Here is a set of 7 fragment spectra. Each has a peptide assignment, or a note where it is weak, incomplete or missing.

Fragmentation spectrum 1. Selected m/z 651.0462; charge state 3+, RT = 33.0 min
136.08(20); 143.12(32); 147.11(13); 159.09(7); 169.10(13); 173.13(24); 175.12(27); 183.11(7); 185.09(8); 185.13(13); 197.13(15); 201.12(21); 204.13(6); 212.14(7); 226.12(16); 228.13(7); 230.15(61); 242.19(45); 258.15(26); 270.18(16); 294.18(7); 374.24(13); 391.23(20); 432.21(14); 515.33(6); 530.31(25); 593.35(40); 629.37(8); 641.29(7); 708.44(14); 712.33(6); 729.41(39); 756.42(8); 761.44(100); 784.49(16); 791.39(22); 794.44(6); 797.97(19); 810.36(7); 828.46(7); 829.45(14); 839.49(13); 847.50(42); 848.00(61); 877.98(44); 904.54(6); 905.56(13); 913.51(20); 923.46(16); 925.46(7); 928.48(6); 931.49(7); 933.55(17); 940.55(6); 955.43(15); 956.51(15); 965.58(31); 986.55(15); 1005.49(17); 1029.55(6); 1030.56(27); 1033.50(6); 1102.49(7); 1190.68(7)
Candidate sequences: not identified

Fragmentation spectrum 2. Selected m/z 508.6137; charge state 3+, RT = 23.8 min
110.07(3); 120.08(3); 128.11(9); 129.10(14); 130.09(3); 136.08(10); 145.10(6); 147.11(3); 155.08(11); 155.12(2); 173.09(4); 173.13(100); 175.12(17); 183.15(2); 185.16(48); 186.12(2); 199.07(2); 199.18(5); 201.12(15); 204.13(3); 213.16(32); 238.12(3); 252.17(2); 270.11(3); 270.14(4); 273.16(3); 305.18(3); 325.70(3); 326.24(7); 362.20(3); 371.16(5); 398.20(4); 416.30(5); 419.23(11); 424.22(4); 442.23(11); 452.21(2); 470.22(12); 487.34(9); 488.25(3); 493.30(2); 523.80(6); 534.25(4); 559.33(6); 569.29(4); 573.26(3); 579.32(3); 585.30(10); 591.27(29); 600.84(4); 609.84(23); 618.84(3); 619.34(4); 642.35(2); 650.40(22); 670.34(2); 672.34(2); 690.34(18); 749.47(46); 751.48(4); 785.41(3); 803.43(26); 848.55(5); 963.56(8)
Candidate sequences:
1. TVTAM[Carbamidomethyl]DVVYALKR [60%]
Interpreted peaks: 136.08 Y immonium; 173.13 a(2); 175.12 y(1); 201.12 b(2); 325.70 y(5)^2; 416.30 y(3); 487.34 y(4); 650.40 y(5); 749.47 y(6); 963.56 y(8)

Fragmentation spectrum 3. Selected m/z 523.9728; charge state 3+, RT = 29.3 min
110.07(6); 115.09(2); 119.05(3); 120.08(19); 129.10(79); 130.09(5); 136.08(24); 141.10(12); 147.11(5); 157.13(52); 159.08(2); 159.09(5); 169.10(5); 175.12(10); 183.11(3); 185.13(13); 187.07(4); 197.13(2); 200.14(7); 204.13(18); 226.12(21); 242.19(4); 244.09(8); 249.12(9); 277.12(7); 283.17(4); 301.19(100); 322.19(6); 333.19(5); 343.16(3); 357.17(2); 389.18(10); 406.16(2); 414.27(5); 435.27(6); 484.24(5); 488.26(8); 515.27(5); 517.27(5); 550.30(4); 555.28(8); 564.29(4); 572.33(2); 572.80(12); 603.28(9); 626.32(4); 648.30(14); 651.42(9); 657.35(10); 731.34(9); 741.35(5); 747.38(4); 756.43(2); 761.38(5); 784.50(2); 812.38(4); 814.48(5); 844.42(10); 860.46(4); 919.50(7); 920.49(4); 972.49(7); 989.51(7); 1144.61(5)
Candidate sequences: no peptide assigned

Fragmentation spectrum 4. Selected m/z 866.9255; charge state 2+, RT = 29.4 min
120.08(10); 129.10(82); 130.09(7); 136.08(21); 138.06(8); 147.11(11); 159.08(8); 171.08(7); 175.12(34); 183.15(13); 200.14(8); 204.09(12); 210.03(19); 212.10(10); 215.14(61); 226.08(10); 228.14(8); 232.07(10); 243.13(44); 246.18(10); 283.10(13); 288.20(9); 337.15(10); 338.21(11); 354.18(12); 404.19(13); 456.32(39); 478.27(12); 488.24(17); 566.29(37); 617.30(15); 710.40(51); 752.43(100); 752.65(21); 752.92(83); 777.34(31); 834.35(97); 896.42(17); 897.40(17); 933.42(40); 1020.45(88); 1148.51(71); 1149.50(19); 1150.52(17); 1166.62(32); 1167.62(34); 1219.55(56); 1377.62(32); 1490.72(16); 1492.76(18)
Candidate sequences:
1. EILGTAQSVGC[Carbamidomethyl]NVD[Carbamidomethyl]GR [40%]
Interpreted peaks: 159.08 int(GT); 175.12 y(1); 215.14 a(2); 243.13 b(2); 338.21 b(3)-18; 404.19 y(3); 617.30 y(5); 777.34 y(6); 834.35 y(7); 933.42 y(8); 1020.45 y(9); 1148.51 y(10); 1219.55 y(11); 1377.62 y(13)

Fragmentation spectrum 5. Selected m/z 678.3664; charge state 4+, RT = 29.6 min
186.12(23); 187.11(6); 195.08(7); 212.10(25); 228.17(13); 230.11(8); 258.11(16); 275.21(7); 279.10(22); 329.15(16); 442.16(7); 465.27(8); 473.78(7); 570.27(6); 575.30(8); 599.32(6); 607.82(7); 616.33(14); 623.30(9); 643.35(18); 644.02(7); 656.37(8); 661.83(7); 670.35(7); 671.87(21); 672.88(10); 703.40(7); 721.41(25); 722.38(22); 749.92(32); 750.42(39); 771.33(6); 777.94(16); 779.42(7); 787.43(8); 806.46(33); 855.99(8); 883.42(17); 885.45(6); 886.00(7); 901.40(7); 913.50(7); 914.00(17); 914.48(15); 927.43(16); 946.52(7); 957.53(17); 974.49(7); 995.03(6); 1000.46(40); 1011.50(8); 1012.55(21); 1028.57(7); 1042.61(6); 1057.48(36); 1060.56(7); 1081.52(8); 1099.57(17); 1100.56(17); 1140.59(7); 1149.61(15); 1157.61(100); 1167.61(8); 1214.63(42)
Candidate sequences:
1. VKETTYYDVLGVK[Carbamidomethyl]PNATQEELKK [35%]
2. VKETTYYDVLGVKPNATQE[Carbamidomethyl]ELKK [15%]
3. VKETTYYDVLGVKPNATQEE[Carbamidomethyl]LKK [15%]
Positional isomers that this scan does not fully resolve.
Interpreted peaks (first sequence): 228.17 b(2); 275.21 y(2); 442.16 int(YYD); 671.87 y(11)^2; 721.41 y(12)^2; 722.38 b(6); 749.92 y(13)^2; 750.42 y(13)^2 M+1; 806.46 y(14)^2; 855.99 y(15)^2; 885.45 b(7); 913.50 y(16)^2; 946.52 y(8); 995.03 y(17)^2; 1000.46 b(8); 1060.56 y(9); 1081.52 b(9)-18; 1140.59 y(10)-17; 1157.61 y(10)

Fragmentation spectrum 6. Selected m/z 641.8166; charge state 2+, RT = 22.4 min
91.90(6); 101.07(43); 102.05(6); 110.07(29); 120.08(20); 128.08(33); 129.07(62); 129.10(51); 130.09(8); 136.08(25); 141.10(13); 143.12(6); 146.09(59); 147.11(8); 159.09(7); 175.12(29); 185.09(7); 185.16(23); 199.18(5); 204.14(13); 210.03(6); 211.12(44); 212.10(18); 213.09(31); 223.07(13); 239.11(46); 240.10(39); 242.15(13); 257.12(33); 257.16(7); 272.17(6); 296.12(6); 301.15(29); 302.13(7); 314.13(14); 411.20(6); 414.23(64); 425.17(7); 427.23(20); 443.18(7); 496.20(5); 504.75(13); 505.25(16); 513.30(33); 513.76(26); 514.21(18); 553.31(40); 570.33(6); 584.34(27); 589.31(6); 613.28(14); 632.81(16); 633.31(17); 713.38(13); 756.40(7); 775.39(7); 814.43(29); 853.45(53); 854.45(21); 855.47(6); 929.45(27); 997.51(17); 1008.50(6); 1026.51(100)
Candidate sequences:
1. QQPDTEAVLN[Ammonia-loss]GK [75%]
Interpreted peaks: 101.07 a(1); 102.05 E immonium; 129.10 y(1)-18; 130.09 y(1)-17; 147.11 y(1); 185.09 int(PD-28); 204.14 y(2); 213.09 int(PD); 239.11 b(2)-18; 240.10 b(2)-17; 257.12 b(2); 296.12 int(PDT-18); 301.15 y(3); 302.13 int(TEA); 314.13 int(PDT); 414.23 y(4); 443.18 int(PDTE); 504.75 y(10)-18^2; 505.25 y(10)-18^2 M+1; 513.30 y(5); 513.76 y(10)^2; 514.21 int(PDTEA); 584.34 y(6); 613.28 int(PDTEAV); 632.81 precursor-18^2; 633.31 precursor-18^2 M+1; 713.38 y(7); 814.43 y(8); 929.45 y(9); 1008.50 y(10)-18; 1026.51 y(10)

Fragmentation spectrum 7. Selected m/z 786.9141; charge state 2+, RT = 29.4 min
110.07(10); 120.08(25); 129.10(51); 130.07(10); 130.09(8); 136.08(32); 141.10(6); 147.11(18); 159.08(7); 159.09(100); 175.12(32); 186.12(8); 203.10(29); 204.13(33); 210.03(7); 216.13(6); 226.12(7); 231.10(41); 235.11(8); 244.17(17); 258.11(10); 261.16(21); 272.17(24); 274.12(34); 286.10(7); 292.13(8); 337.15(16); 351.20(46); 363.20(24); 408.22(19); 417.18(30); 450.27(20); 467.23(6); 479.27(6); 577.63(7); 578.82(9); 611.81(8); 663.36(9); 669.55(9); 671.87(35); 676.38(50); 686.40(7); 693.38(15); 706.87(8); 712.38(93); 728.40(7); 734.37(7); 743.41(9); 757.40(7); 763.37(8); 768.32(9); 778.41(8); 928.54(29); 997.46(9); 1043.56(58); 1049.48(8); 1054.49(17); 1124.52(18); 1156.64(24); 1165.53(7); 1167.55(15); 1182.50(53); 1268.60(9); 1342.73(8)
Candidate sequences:
1. TEWLDGKH[Carbamidomethyl]VVFGK [40%]
2. TEWLDGK[Carbamidomethyl]HVVFGK [35%]
Positional isomers that this scan does not fully resolve.
Interpreted peaks (first sequence): 110.07 H immonium; 120.08 F immonium; 129.10 y(1)-18; 130.09 y(1)-17; 147.11 y(1); 159.09 W immonium; 186.12 y(2)-18; 203.10 a(2); 204.13 y(2); 231.10 b(2); 351.20 y(3); 417.18 b(3); 450.27 y(4); 479.27 int(GKH[Carbamidomethyl]V); 578.82 y(10)^2; 611.81 b(10)^2; 663.36 y(11)-17^2; 671.87 y(11)^2; 743.41 y(6); 928.54 y(8); 1043.56 y(9); 1156.64 y(10); 1342.73 y(11)

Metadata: The sample material stems from Homo sapiens. The study asks how SIRT6 and the anaphase-promoting complex (APC/C) regulate each other during mitosis. HEK293T cells stably expressing FLAG-tagged SIRT6 or an empty vector were arrested in mitosis with paclitaxel, and anti-FLAG immunoprecipitates were analysed by affinity purification mass spectrometry to find SIRT6 interaction partners. Paclitaxel-arrested 293T cells lysed, anti-FLAG immunoprecipitation, SDS-PAGE, in-gel tryptic digestion; nano-LC C18 120 min gradient, Q Exactive HF-X DDA, ion trap CID MS/MS; Sequest HT/Proteome Discoverer and SAINT scoring. Recorded for this sample: strain: HEK293T; material: cells; treatment: paclitaxel (mitotic arrest); time: mitosis; medium: DMEM with 10% fetal bovine serum; extract: anti-FLAG immunoprecipitation, in-gel digest. Cleaved with trypsin. Ion dissociation was performed by HCD.